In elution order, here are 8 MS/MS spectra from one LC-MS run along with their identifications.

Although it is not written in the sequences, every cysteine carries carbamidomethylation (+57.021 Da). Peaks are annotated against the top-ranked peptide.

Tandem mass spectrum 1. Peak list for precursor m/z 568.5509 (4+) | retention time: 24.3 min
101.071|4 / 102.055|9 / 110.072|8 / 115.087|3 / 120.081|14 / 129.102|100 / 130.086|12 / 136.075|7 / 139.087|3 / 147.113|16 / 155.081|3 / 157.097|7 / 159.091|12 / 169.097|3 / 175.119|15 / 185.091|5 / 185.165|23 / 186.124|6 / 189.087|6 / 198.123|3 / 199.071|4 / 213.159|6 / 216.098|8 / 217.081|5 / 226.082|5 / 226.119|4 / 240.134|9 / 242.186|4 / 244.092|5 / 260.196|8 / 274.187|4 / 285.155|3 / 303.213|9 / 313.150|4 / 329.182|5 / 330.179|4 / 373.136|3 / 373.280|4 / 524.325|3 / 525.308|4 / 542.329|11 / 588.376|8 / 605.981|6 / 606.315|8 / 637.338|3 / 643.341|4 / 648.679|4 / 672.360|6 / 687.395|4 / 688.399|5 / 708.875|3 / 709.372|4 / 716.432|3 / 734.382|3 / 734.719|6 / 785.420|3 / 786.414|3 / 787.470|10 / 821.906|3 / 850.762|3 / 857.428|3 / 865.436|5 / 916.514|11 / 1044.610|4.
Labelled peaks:
101.07 → immonium Q
102.06 → immonium E
129.10 → y1-H2O
130.09 → y1-NH3
147.11 → y1
185.17 → a2
213.16 → b2
242.19 → y2-H2O
260.20 → y2
329.18 → internal KEA
330.18 → internal KSN
373.14 → internal ENE
373.28 → y3
524.33 → b5-H2O
525.31 → b5-NH3
542.33 → b5
588.38 → y5
643.34 → y11-NH3²⁺
708.88 → y12²⁺
709.37 → y12²⁺ 13C
716.43 → y6
787.47 → y7
865.44 → y15²⁺
916.51 → y8
1044.61 → y9
Suggested sequence: VLKSNPSENEEKEAQSQLIK (confidence 0.99)
Modifications: none
Precursor mass error: -0.4 ppm
Matched intensity: 55%
Precursor neutral mass: 2270.174 Da
Residues the ladder does not order: V1-L2, K3-N5, P6-E8, N9-E11, S16-Q17

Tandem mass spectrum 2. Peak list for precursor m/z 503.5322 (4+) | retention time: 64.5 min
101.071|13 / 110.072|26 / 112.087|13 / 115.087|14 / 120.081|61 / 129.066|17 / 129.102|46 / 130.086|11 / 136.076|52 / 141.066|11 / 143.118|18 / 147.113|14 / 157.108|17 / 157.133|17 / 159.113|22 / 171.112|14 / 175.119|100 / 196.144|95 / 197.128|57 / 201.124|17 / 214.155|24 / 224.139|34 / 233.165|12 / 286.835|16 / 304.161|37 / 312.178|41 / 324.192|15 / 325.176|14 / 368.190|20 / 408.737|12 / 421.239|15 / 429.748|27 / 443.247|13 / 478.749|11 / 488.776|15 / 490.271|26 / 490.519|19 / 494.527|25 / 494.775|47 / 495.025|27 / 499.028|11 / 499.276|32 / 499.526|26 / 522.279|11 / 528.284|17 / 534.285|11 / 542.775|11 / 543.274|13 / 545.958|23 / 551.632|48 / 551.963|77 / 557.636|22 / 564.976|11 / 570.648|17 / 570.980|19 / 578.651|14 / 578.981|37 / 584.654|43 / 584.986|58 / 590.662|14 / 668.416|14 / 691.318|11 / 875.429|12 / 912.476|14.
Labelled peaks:
101.07 → a1
112.09 → immonium R-NH3
157.11 → y1-H2O
175.12 → y1
214.16 → a2
224.14 → b2-H2O
286.84 → y6³⁺
304.16 → y2
324.19 → b3-NH3
325.18 → y7³⁺
368.19 → y8³⁺
421.24 → y6-NH3²⁺
429.75 → y6²⁺
443.25 → y14⁴⁺
478.75 → y7-NH3²⁺
499.03 → parent-H2O⁴⁺
499.28 → parent-NH3⁴⁺
499.53 → parent-NH3⁴⁺ 13C
542.78 → y8-H2O²⁺
543.27 → y8-NH3²⁺
557.64 → y13³⁺
590.66 → y14³⁺
Suggested sequence: QLVALLRDEDRLREER (confidence 0.90)
Modifications: none
Precursor mass error: +1.3 ppm
Matched intensity: 30%
Precursor neutral mass: 2010.100 Da
Residues the ladder does not order: Q1-L2, A4-D8, R11-E14

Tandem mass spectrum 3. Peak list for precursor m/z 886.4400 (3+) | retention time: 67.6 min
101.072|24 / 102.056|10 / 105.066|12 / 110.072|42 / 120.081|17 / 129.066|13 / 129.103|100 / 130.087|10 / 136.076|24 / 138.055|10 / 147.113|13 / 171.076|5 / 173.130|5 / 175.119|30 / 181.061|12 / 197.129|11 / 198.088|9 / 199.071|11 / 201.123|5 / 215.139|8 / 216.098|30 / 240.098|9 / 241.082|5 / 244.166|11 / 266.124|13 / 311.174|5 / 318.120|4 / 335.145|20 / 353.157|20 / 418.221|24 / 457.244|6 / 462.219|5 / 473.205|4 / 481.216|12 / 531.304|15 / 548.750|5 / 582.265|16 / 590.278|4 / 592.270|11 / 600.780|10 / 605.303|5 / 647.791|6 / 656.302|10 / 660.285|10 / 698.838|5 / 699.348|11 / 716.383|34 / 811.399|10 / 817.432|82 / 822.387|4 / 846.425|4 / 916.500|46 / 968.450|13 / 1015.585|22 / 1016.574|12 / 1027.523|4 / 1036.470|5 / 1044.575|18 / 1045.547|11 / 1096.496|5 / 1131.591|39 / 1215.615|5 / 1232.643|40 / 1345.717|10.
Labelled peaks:
101.07 → immonium Q
102.06 → immonium E
110.07 → immonium H
173.13 → internal VT-CO
175.12 → y1
197.13 → internal IT-H2O
198.09 → b2-H2O
199.07 → b2-NH3
201.12 → internal VT
215.14 → internal IT
216.10 → b2
266.12 → internal QH
335.15 → b3-H2O
353.16 → b3
418.22 → y3
457.24 → internal QSQI
481.22 → b4
531.30 → y4
548.75 → b9²⁺
582.27 → b5
592.27 → b10²⁺
647.79 → b11-NH3²⁺
656.30 → b11²⁺
716.38 → y6
817.43 → y7
916.50 → y8
968.45 → b8
1027.52 → y9-NH3
1096.50 → b9
1131.59 → y10
1215.62 → y11-NH3
1232.64 → y11
1345.72 → y12
Suggested sequence: SQHQTKEEQSQITSQVTGQIGWR as its M+1 isotope (confidence 0.90)
Modifications: none
Matched intensity: 61%
Precursor neutral mass: 2656.298 Da (M+1 peak)
Residues the ladder does not order: S1-Q2, K6-E8, S14-Q15, G18-Q19, G21-W22

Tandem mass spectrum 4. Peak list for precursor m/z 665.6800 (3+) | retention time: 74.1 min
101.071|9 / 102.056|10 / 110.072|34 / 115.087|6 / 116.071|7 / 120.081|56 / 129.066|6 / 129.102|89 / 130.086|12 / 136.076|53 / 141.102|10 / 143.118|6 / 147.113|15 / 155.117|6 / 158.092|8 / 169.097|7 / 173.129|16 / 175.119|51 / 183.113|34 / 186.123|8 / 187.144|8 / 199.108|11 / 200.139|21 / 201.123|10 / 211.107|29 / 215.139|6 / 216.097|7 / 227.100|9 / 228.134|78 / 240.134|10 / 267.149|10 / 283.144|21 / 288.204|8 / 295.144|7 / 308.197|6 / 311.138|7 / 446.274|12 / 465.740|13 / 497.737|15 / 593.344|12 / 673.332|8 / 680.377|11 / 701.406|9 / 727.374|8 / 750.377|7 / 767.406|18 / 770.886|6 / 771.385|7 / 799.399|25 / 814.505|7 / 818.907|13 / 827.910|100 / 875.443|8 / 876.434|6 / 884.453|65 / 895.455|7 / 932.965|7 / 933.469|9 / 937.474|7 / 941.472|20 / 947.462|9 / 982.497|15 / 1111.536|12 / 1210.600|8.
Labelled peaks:
101.07 → immonium Q
102.06 → immonium E
120.08 → immonium F
158.09 → y1-NH3
175.12 → y1
186.12 → y3-H2O²⁺
187.14 → internal TL-CO
200.14 → a2
211.11 → b2-NH3
215.14 → internal TL
216.10 → internal SQ
228.13 → b2
288.20 → y2
446.27 → y4
593.34 → y5
680.38 → y6
727.37 → y13²⁺
750.38 → y7-NH3
767.41 → y7
770.89 → y14²⁺
771.39 → y14²⁺ 13C
799.40 → y15²⁺
818.91 → y16-H2O²⁺
827.91 → y16²⁺
875.44 → y17-H2O²⁺
884.45 → y17²⁺
895.46 → y8
932.97 → y18-NH3²⁺
933.47 → y18-NH3²⁺ 13C
941.47 → y18²⁺
982.50 → y9
1111.54 → y10
1210.60 → y11
Suggested sequence: LNLGGSSRVESQSSFGTLR (confidence 0.99)
Modifications: none
Precursor mass error: +0.0 ppm
Matched intensity: 59%
Precursor neutral mass: 1994.018 Da
Residues the ladder does not order: S7-R8, G16-T17

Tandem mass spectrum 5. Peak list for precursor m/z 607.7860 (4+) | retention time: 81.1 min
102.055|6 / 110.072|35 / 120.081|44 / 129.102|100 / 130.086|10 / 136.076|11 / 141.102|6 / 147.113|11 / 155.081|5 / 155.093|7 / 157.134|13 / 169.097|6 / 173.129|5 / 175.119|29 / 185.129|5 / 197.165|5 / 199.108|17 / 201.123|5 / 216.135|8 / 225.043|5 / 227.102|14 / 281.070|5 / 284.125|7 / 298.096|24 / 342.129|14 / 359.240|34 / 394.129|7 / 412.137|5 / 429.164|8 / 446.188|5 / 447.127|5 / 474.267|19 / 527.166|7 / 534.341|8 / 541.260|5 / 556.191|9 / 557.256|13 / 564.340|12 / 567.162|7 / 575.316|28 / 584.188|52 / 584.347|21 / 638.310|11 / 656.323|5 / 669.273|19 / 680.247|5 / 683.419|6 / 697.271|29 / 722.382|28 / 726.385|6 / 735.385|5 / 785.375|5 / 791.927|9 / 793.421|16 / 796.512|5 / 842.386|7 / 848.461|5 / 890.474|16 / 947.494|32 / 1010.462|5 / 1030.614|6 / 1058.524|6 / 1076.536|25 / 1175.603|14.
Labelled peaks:
102.06 → immonium E
110.07 → immonium H
120.08 → immonium F
141.10 → internal PA-CO
155.08 → internal GP
157.13 → internal AI-CO
169.10 → internal PA
175.12 → y1
185.13 → internal AI
199.11 → internal PE-CO
216.14 → internal SK
227.10 → internal PE
284.13 → internal EGP
298.10 → b2
342.13 → internal PED
359.24 → y3
394.13 → b3-H2O
412.14 → b3
429.16 → internal PEDS
447.13 → internal CNN[Deamidated]G
474.27 → y4
527.17 → b4
556.19 → a5
557.26 → internal PEDSK
567.16 → b5-NH3
575.32 → y5
584.19 → b5
656.32 → internal PEDSKV
669.27 → a6
680.25 → b6-NH3
697.27 → b6
722.38 → y6
793.42 → y7
890.47 → y8
947.49 → y9
1058.52 → y10-H2O
1076.54 → y10
1175.60 → y11
Suggested sequence: HCNN[Deamidated]GIPEDSKVEGPAFTDAIR (confidence 0.95)
Modifications: deamidation on N4
Precursor mass error: +1.0 ppm
Matched intensity: 68%
Precursor neutral mass: 2427.115 Da
Residues the ladder does not order: H1-C2, P7-K11, A20-I21

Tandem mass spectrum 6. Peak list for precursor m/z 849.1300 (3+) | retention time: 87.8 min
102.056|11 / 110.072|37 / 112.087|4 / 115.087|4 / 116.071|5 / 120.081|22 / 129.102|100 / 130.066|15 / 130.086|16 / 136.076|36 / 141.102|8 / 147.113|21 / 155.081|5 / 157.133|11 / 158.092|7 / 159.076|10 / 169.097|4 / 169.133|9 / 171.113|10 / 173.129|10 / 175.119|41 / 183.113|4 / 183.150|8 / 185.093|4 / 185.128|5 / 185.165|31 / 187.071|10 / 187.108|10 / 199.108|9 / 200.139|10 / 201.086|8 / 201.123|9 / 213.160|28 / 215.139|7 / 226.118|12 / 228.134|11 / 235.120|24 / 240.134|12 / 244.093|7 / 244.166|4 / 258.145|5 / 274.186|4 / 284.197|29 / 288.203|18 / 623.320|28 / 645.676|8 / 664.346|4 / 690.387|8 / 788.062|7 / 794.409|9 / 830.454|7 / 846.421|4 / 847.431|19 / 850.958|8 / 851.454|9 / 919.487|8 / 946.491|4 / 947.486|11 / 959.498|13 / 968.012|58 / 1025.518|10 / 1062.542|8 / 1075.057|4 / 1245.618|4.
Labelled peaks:
102.06 → immonium E
110.07 → immonium H
112.09 → immonium R-NH3
136.08 → immonium Y
157.13 → internal AI-CO
158.09 → y1-NH3
171.11 → internal VA
175.12 → y1
185.13 → internal AI
185.17 → a2
213.16 → b2
235.12 → internal PH
284.20 → b3
288.20 → y2
623.32 → y10²⁺
794.41 → y13²⁺
850.96 → y14²⁺
851.45 → y14²⁺ 13C
919.49 → y15²⁺
959.50 → y16-NH3²⁺
968.01 → y16²⁺
1025.52 → y17²⁺
1075.06 → y18²⁺
Suggested sequence: LVAIVDPHIKVDSGYRVHEELR (confidence 0.90)
Modifications: none
Precursor mass error: -5.1 ppm
Matched intensity: 50%
Precursor neutral mass: 2544.368 Da
Residues the ladder does not order: L1-V2, K10-D12, S13-E20

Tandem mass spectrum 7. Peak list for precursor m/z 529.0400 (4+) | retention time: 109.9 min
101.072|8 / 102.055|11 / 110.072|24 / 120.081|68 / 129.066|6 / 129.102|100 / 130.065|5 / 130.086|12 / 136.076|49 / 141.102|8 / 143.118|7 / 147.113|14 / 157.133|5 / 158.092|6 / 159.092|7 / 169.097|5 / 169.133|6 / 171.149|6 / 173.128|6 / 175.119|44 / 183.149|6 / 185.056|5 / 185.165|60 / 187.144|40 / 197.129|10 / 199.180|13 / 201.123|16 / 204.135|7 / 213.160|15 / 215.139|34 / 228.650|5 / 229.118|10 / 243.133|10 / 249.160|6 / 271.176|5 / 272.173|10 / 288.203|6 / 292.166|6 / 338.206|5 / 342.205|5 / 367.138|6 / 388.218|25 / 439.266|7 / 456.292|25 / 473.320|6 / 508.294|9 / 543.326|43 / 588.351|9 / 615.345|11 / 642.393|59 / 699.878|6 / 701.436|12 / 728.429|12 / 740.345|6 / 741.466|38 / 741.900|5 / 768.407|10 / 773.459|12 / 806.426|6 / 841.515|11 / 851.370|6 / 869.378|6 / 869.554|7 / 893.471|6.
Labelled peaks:
102.06 → immonium E
110.07 → immonium H
136.08 → immonium Y
141.10 → internal PA-CO
158.09 → y1-NH3
169.10 → internal PA
175.12 → y1
185.17 → a2
201.12 → internal VE-CO
213.16 → b2
215.14 → internal EL-CO
228.65 → y4²⁺
229.12 → internal VE
243.13 → internal EL
271.18 → y2-NH3
288.20 → y2
292.17 → internal YK
342.21 → b3
367.14 → internal HND
439.27 → y4-NH3
456.29 → y4
543.33 → y5
642.39 → y6
699.88 → y12²⁺
741.47 → y7
869.55 → y8
Suggested sequence: LVELLM[Oxidation]HNDYKVVSPALR (confidence 0.90)
Modifications: oxidation on M6
Precursor mass error: -4.4 ppm
Matched intensity: 50%
Precursor neutral mass: 2112.131 Da
Residues the ladder does not order: L1-V2, L4-M6, H7-Y10, P15-A16

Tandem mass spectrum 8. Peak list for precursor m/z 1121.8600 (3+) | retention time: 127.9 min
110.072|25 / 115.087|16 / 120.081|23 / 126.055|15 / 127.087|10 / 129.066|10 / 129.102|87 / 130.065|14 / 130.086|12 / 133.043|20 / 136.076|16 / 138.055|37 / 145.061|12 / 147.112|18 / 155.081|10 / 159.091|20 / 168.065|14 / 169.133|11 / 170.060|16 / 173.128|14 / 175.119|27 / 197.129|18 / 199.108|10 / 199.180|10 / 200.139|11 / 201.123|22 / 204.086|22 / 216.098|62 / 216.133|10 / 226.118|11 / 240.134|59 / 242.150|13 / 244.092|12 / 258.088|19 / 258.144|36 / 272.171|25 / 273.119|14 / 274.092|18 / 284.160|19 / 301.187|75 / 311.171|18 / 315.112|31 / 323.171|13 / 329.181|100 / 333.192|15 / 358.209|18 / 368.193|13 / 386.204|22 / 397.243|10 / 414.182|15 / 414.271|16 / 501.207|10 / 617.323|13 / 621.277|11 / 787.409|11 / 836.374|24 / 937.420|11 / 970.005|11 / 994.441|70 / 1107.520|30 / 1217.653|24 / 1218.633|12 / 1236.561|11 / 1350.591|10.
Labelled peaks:
129.10 → y1-H2O
130.09 → y1-NH3
133.04 → immonium C(cam)
147.11 → y1
159.09 → immonium W
173.13 → a2
201.12 → b2
216.10 → internal SGA
240.13 → b3-H2O
242.15 → internal GAI
258.14 → b3
273.12 → internal GTGG
301.19 → a4
311.17 → b4-H2O
315.11 → internal GPC
329.18 → b4
333.19 → y2
414.18 → internal GPCV
621.28 → y4
836.37 → y7
937.42 → y8
994.44 → y9
1107.52 → y10
1236.56 → y11
1350.59 → y12
Suggested sequence: ISGAIGPCVSLNSKGPCVSENEIGTGGTCQWK (confidence 0.90)
Modifications: only the fixed ones
Precursor mass error: -3.3 ppm
Matched intensity: 56%
Precursor neutral mass: 3362.558 Da
Residues the ladder does not order: I1-S2, I5-E20, G26-T28, C29-Q30

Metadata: In terms of species, the sample is from Homo sapiens. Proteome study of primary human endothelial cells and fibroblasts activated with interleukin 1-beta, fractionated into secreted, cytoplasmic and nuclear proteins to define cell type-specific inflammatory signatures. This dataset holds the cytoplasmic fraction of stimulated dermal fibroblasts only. Digestion protease: trypsin. Ion dissociation was performed by HCD.